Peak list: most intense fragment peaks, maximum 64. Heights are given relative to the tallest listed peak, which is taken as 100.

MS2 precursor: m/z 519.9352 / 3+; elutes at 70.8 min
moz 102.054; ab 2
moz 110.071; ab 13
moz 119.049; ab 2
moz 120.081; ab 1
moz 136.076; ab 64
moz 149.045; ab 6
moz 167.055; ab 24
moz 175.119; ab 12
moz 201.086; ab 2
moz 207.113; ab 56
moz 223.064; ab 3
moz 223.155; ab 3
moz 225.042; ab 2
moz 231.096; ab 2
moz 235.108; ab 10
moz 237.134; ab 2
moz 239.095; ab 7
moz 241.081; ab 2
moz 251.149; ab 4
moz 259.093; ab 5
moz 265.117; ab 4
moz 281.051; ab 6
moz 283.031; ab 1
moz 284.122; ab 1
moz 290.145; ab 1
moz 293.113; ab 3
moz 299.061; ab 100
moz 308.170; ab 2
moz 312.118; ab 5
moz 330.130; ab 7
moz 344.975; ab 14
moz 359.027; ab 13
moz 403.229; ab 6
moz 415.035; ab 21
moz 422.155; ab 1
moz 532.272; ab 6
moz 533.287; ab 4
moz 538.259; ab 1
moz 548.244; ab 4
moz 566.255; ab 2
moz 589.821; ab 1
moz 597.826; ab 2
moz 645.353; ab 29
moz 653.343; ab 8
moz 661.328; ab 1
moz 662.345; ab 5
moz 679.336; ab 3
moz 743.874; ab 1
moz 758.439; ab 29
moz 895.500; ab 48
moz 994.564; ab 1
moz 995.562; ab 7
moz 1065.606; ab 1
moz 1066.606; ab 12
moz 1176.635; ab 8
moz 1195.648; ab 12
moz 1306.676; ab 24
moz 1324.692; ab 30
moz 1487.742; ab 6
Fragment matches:
  175.119 y1
  290.145 y2
  403.229 y3
  532.272 y4
  645.353 y5
  758.439 y6
  895.500 y7
  994.564 y8
  1065.606 y9
  597.826 y10++
  662.345 y11++
  743.874 y12++
  235.108 b2
  1176.635 y10-H2O
  1306.676 y11-NH3
  653.343 y11-H2O++
  207.113 a2
  201.086 internal-EA
  223.155 internal-HL-CO
  231.096 internal-EE-CO
  237.134 internal-VH
  241.081 internal-EE-H2O
  251.149 internal-HL
  259.093 internal-EE
  265.117 internal-YE-CO
  293.113 internal-YE
  308.170 internal-AVH
  312.118 internal-EEA-H2O
  330.130 internal-EEA
  422.155 internal-YEE
  102.054 imm E
  110.071 imm H
  136.076 imm Y
Ranked matches:
* AYEEAVHLLELDR, 99%
Formula: C69H108N18O23
Bonds covered: 12 of 12
Protein's organism: Drosophila melanogaster
Stretches of unproven order: none

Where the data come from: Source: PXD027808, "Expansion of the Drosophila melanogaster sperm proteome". Source species: Drosophila melanogaster. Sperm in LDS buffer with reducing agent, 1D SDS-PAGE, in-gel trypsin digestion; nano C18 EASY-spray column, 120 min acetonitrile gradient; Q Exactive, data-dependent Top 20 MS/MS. The sample: strain: w1118; material: sperm from seminal vesicles; time: 7 days old; medium: cornmeal medium. The digesting enzyme was trypsin. The mass spectrometer was Q Exactive.